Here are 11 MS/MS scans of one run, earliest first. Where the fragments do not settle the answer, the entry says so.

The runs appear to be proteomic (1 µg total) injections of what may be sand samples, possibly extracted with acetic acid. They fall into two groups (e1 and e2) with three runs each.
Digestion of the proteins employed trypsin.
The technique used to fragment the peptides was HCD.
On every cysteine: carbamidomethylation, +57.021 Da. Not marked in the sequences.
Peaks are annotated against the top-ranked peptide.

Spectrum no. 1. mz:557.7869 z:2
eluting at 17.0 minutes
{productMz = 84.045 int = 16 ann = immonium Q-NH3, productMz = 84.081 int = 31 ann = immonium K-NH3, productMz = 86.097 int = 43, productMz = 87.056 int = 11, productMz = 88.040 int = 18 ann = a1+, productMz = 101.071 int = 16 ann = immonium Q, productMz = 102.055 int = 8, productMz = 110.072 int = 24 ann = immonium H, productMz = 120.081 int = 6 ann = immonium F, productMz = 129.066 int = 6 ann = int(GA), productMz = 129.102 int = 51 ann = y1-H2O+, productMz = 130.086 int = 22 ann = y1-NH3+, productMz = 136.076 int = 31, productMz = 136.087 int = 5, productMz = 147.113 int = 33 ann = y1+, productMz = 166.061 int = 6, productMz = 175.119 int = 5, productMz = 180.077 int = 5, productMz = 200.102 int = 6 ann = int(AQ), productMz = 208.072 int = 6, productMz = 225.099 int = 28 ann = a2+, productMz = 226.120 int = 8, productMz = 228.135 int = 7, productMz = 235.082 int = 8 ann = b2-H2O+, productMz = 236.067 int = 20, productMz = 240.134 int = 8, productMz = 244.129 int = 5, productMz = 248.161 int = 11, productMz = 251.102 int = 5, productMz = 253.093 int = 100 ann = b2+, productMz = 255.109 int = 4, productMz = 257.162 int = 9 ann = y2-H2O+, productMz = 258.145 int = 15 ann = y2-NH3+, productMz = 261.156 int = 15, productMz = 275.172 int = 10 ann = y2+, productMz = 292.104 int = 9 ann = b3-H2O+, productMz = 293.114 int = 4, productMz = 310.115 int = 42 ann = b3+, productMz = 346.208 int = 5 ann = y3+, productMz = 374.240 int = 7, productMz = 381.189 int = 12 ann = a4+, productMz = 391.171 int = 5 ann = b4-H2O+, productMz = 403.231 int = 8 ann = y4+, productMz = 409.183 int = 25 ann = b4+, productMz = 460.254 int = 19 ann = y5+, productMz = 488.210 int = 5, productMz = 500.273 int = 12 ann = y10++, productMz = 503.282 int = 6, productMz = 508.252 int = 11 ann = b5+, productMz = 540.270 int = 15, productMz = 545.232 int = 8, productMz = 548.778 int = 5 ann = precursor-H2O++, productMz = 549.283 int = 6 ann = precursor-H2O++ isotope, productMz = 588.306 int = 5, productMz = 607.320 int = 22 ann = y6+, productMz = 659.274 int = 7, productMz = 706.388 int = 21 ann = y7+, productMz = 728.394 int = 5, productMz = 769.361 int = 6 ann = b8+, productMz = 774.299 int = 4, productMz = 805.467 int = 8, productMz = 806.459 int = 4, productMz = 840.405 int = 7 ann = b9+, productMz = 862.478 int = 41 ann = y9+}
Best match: DHGVVFGGAQK
P(correct): 0.99

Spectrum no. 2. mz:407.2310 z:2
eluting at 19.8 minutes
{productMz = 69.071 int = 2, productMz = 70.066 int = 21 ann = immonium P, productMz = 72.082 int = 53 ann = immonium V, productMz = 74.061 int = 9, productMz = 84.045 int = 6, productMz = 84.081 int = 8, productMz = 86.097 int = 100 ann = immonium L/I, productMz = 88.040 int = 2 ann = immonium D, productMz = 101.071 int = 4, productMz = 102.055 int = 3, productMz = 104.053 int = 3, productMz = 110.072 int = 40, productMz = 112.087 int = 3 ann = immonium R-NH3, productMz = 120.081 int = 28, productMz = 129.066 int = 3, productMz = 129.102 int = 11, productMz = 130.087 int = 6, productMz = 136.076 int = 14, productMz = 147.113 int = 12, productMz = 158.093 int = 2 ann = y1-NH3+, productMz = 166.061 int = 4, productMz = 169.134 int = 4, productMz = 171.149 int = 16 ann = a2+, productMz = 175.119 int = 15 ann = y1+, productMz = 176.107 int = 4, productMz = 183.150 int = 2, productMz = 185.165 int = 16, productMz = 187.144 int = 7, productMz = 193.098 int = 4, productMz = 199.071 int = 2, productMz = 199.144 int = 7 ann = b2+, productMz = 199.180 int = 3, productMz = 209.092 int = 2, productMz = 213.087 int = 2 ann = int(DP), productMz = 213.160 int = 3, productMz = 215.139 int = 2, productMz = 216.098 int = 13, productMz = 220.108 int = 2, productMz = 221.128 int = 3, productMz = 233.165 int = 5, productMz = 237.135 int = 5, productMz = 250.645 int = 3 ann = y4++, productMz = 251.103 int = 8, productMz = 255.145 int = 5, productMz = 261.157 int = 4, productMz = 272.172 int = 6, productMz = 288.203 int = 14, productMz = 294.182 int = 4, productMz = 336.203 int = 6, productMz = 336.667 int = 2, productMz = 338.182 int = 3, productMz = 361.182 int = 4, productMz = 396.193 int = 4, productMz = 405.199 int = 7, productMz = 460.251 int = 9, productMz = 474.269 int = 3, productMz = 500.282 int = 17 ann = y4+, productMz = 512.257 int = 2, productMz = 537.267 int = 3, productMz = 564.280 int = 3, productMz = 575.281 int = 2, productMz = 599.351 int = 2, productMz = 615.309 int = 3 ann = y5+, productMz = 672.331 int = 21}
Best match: VVDPIDR
P(correct): 0.45
Could also be: DVVPDIR, probability 0.20

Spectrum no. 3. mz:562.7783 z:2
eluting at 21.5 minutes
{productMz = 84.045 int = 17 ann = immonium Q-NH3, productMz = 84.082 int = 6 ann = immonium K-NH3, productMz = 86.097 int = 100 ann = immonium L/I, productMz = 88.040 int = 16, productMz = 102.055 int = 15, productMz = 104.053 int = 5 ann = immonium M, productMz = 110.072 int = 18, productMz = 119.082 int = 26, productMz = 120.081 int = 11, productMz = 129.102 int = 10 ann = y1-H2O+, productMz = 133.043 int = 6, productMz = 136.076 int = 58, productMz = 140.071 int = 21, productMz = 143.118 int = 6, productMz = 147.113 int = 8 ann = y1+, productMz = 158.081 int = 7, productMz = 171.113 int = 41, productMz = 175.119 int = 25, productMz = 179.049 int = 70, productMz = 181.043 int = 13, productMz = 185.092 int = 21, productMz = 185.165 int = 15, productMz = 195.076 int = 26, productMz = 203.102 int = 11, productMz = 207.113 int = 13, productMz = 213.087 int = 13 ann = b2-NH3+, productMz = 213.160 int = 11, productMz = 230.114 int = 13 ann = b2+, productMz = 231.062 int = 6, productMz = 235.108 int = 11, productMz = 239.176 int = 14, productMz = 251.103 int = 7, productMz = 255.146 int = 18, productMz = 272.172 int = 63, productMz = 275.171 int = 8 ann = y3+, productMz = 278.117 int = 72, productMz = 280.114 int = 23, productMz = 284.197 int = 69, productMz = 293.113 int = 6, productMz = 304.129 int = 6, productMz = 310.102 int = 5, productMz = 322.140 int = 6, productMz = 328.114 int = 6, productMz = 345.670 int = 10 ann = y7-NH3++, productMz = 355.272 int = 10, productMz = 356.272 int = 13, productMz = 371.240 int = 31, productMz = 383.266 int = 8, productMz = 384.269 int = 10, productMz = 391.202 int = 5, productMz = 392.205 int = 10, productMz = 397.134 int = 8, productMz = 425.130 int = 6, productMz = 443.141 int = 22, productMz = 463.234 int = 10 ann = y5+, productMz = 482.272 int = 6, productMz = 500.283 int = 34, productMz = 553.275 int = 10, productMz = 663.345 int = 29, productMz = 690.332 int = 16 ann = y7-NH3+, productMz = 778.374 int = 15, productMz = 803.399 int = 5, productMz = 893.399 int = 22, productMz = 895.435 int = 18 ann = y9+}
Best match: TQSTMIGMGAK
P(correct): 0.90

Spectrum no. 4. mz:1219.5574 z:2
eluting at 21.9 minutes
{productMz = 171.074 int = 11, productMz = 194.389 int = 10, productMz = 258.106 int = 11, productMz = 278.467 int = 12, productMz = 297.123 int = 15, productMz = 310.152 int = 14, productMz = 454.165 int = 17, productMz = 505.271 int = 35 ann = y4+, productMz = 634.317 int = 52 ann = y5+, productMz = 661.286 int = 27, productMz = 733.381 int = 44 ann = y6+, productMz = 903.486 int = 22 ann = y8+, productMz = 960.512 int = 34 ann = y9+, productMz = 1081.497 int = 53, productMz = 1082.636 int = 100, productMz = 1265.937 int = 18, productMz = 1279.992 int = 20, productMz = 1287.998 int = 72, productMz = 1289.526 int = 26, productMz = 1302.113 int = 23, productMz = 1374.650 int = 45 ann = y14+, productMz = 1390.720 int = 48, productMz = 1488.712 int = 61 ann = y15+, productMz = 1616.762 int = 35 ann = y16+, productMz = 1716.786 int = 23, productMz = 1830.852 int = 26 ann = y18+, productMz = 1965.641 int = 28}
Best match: ASSSTSSDVQNGGGENGGIVETQTR
P(correct): 0.90

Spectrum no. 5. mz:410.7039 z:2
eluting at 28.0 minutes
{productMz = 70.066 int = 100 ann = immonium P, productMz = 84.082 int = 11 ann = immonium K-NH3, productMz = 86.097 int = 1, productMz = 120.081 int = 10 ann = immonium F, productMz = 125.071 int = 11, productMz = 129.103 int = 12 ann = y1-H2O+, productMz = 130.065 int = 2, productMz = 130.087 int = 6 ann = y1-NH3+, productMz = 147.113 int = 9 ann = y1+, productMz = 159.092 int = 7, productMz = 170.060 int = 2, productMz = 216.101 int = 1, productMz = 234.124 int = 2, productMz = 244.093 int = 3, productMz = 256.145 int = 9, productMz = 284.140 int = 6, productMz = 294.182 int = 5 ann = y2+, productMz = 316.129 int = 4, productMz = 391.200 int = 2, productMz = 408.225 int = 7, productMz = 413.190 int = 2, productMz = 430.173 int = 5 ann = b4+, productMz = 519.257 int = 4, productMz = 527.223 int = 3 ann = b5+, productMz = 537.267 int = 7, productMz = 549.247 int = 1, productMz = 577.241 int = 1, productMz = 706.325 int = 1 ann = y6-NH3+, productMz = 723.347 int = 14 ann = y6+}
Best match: PATCPFK
P(correct): 0.75
Could also be: PWFAGDK, probability 0.10

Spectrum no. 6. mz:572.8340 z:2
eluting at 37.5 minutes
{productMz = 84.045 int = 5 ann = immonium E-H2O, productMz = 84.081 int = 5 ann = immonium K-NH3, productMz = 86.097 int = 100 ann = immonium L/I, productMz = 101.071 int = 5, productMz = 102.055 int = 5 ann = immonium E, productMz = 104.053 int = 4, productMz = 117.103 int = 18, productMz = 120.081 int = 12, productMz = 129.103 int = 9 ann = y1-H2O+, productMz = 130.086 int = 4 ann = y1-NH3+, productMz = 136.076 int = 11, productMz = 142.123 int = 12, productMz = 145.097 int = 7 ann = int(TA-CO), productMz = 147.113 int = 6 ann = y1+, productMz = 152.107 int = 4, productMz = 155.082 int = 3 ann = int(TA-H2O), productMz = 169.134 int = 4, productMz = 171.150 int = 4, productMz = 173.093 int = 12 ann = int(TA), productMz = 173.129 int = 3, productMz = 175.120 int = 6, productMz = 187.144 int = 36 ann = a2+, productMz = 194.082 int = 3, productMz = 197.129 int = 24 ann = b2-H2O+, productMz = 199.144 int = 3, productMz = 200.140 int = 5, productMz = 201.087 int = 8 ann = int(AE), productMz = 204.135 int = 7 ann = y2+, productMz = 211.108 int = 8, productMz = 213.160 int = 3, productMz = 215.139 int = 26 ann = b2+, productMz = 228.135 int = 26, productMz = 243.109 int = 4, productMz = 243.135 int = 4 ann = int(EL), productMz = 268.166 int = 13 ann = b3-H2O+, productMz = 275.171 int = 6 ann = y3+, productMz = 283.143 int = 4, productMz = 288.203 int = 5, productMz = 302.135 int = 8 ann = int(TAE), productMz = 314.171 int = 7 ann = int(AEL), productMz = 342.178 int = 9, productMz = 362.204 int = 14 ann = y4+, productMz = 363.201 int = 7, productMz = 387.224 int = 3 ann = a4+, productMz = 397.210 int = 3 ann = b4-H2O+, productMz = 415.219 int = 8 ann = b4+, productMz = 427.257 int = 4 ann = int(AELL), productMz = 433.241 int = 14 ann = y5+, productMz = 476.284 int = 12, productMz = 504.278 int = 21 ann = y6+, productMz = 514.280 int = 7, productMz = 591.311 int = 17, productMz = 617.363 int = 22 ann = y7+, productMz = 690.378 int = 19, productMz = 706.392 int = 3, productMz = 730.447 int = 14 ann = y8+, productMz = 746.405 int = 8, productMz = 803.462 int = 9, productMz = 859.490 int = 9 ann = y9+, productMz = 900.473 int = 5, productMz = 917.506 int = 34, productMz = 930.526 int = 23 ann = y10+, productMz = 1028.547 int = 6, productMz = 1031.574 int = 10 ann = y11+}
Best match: ITAELLAASAGK
P(correct): 0.99
Probably co-isolated: VQNLVDLTSR (2+), giving y1+ 175.120, b2+ 228.135, b3+ 342.178, y3+ 363.201, y4+ 476.284, y5+ 591.311, y6+ 690.378, y7+ 803.462, y8+ 917.506

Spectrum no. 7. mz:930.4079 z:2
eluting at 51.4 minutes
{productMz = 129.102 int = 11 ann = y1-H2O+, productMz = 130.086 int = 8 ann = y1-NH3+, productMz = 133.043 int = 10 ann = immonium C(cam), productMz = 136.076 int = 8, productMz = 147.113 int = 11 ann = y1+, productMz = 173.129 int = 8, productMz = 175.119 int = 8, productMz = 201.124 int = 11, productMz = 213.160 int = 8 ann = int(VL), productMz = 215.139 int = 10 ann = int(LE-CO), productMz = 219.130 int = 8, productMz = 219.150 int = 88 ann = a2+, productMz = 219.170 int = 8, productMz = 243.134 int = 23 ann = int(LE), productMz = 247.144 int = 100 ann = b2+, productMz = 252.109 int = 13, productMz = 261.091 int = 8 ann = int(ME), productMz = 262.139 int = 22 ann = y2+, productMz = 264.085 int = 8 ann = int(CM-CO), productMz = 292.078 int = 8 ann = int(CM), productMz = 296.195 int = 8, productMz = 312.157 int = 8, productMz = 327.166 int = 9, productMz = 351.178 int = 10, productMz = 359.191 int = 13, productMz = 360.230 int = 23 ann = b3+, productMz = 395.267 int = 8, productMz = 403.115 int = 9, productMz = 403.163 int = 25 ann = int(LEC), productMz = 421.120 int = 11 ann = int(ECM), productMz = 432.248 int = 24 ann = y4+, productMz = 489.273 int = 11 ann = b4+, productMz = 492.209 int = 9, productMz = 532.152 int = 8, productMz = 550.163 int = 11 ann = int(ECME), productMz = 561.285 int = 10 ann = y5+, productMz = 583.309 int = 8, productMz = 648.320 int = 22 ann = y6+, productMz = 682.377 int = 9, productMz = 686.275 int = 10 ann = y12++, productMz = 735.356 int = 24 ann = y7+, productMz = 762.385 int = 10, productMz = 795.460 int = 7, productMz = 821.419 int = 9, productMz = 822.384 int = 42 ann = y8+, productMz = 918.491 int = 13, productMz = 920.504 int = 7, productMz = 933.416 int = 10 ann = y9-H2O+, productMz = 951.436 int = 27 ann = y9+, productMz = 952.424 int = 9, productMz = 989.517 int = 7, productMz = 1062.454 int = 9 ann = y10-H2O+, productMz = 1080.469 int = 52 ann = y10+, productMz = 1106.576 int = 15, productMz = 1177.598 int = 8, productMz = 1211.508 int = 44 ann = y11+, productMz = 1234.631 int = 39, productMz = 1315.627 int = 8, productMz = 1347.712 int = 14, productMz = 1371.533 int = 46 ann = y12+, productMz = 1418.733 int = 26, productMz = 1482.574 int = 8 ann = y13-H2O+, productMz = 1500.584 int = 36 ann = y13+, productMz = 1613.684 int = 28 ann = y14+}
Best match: FVLECMEESSSEGLDK
P(correct): 0.99

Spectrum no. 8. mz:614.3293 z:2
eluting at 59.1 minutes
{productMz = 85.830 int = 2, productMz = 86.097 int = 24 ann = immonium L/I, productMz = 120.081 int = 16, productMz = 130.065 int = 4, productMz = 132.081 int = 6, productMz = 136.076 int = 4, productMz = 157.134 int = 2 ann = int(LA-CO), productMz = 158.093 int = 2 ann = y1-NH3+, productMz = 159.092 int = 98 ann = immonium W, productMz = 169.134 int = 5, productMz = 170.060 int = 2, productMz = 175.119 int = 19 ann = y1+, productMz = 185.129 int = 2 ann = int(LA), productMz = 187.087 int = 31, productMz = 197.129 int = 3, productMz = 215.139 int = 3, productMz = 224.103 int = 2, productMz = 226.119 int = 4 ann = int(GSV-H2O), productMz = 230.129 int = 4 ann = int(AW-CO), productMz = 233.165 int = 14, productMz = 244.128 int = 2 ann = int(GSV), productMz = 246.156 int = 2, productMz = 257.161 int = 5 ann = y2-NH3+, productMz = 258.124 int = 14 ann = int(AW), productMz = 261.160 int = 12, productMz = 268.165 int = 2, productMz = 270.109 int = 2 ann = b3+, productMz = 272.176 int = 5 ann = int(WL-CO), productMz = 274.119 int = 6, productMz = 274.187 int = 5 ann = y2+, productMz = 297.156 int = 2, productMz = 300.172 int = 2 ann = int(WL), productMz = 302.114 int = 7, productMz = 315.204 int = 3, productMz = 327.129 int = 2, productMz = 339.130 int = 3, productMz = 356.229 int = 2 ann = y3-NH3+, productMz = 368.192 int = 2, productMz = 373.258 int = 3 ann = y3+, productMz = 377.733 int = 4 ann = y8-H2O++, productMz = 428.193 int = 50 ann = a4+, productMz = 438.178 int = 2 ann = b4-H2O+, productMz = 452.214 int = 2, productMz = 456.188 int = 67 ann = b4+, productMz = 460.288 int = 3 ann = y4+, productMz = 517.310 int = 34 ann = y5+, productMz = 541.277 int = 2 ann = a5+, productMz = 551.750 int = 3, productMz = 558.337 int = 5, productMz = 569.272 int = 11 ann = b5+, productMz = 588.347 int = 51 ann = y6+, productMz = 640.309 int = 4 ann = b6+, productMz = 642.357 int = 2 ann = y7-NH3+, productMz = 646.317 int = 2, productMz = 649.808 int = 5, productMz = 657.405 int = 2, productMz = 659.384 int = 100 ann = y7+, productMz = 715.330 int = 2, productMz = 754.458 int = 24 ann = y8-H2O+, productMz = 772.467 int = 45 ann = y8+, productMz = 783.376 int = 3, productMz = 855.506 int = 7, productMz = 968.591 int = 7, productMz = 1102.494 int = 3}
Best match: [Gln->pyro-Glu]-QSAWLAAGSVVR
P(correct): 0.99

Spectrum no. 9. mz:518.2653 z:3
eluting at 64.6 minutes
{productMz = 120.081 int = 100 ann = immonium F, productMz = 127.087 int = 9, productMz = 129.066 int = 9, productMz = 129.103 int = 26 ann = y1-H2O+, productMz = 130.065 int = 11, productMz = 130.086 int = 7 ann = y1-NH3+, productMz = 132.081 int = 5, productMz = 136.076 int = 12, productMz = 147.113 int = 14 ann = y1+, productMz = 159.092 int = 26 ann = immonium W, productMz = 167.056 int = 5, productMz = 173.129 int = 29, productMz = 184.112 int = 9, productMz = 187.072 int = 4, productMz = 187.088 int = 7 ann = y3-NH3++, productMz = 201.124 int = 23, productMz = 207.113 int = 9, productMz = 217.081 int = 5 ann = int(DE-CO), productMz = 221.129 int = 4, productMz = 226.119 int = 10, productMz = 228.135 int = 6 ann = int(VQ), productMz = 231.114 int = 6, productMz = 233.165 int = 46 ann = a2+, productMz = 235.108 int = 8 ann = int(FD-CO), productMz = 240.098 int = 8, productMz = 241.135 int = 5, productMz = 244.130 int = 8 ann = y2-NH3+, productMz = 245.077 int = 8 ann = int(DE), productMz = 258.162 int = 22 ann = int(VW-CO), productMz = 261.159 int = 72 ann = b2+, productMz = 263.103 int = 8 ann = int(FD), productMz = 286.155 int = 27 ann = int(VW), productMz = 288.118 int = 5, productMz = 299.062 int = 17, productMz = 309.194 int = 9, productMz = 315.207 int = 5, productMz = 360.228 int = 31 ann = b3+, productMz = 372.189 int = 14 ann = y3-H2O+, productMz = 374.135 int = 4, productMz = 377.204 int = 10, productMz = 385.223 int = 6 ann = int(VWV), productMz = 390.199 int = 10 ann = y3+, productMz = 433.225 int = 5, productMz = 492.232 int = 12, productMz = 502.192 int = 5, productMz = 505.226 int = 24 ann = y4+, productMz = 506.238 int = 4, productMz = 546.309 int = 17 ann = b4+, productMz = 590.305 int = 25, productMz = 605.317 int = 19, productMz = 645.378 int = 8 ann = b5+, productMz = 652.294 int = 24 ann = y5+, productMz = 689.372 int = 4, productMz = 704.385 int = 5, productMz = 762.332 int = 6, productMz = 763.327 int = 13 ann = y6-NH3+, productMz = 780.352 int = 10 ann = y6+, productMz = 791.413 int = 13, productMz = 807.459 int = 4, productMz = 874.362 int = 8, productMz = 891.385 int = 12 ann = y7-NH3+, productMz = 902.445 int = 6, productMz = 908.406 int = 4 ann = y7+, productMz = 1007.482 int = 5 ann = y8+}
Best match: FLVWVQQFDENK
P(correct): 0.99

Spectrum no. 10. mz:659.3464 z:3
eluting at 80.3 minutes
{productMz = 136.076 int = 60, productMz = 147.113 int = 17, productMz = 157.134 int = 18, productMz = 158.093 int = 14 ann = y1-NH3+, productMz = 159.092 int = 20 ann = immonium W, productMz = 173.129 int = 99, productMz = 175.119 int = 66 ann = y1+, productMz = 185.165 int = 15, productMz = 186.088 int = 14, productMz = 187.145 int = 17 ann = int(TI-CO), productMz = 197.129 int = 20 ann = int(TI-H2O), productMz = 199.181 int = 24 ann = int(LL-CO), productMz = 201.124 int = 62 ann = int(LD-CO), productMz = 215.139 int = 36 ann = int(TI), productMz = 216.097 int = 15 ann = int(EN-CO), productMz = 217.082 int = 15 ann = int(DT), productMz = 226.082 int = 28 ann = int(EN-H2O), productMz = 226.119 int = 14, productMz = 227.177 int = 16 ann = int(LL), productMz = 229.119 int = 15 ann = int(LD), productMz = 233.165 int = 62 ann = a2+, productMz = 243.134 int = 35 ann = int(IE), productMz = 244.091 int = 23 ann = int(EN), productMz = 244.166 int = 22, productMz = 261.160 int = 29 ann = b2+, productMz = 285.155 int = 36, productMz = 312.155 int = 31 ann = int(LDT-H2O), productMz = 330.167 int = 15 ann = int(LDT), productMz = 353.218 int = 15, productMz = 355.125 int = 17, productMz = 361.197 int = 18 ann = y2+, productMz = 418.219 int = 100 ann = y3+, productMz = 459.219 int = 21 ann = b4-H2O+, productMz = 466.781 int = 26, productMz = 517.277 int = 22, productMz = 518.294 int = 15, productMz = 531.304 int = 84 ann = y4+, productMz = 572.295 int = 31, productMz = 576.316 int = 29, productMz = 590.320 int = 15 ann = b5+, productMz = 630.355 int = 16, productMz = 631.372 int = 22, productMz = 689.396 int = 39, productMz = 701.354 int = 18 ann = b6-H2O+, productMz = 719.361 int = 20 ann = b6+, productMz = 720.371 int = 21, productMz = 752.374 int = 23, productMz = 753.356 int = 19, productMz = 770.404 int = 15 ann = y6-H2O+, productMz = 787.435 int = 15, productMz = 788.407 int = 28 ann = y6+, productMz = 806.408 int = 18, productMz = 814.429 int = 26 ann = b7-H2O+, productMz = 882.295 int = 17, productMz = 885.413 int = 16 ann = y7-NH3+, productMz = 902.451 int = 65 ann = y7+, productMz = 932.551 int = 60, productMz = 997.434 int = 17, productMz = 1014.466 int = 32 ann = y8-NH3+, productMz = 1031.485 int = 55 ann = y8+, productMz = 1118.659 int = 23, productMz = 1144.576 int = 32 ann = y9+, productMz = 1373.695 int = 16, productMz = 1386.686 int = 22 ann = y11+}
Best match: FLDTIELLENEQIGWR
P(correct): 0.99

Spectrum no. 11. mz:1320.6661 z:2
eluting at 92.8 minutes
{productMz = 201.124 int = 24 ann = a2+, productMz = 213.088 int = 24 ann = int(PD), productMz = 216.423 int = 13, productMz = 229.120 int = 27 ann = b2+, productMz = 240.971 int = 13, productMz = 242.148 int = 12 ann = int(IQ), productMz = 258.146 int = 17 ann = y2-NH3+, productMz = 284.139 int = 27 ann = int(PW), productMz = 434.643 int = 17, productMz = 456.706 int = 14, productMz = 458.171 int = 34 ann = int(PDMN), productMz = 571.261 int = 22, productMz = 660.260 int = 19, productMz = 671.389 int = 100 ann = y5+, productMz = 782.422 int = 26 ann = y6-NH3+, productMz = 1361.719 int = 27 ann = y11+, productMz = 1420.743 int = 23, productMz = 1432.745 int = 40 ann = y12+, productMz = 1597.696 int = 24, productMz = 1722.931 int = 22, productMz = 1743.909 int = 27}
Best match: DLVPDMNLFYAQYASIQPWIQK
P(correct): 0.60